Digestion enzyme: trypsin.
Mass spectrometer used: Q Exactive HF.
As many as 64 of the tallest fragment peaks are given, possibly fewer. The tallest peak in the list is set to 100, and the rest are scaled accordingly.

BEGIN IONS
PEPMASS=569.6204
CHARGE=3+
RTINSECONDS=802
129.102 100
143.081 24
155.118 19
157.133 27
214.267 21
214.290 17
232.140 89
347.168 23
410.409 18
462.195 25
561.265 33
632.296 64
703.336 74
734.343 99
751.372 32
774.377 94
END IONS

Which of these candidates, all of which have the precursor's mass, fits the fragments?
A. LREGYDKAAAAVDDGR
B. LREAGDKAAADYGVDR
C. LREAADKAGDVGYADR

A; LREGYDKAAAAVDDGR. Count of matched b and y ions: 8 for A, 0 for B and 0 for C.

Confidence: 0.99
Interpreted peaks: 232.14 y2, 347.17 y3, 462.20 y4, 561.27 y5, 632.30 y6, 703.34 y7, 774.38 y8, 734.34 b6, 143.08 int. AA